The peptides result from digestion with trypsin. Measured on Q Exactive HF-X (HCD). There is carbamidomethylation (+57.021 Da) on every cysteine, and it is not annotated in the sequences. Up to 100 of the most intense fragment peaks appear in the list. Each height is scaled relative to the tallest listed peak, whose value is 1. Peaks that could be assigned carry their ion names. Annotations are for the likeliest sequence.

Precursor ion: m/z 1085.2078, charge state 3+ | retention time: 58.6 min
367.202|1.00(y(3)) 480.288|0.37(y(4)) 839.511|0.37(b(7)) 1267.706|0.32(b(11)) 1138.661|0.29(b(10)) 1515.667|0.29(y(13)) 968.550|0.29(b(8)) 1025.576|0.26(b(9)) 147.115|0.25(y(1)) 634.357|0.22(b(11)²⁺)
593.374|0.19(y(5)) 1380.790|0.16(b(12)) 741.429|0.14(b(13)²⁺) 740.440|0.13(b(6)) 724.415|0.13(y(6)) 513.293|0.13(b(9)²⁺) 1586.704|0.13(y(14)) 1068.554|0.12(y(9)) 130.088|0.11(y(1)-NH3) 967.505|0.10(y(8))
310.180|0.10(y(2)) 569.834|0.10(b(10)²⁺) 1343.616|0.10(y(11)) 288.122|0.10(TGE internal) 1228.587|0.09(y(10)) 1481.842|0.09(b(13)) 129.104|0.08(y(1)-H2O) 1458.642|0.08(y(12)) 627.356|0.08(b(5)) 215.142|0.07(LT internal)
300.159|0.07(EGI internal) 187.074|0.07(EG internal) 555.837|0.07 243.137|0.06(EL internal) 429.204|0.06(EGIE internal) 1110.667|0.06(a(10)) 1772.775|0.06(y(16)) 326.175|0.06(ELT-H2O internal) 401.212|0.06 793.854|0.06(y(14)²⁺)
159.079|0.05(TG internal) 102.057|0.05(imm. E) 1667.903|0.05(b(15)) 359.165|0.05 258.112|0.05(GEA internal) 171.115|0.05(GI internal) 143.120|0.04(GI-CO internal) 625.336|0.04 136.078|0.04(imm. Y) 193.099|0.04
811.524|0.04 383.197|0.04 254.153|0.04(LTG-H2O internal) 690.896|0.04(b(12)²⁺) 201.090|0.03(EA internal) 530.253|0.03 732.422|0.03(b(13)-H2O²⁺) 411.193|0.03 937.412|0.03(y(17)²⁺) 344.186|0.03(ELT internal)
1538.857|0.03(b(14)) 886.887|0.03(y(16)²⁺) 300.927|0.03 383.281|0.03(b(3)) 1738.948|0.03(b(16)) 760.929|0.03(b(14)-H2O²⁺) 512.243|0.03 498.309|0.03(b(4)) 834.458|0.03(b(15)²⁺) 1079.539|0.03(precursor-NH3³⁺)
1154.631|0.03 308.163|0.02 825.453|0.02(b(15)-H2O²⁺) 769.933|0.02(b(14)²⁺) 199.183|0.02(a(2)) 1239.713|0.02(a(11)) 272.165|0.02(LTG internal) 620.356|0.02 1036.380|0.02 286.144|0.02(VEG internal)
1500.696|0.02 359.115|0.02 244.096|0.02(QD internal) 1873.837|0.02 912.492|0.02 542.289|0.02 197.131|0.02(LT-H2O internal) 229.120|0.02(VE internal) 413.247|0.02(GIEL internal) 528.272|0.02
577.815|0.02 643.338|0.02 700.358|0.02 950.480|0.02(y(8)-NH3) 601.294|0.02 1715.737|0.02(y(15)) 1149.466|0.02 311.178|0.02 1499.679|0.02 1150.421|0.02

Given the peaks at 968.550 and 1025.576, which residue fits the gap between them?
The step is 57.026; glycine (G) has residue mass 57.021 and matches it.

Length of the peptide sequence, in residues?
Peptide length = 29 residues.

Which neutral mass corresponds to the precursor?
It is 3252.602 Da, since (m/z − 1.00728) × 3 gives that value.

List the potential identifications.
ILRDELVEGIELTGEAGDDCTQDMLIGYK (0.99)

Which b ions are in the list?
b3, b4, b5, b6, b7, b8, b9, b10, b11, b12, b13, b14, b15 and b16.

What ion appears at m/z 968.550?
The signal at m/z 968.550 corresponds to b(8), namely the first 8 residues (ILRDELVE), charge 1+.

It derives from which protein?
Dps family protein (RAK27_03000, A0AAW9K5L5, Carnobacterium maltaromaticum), residues 107 to 135.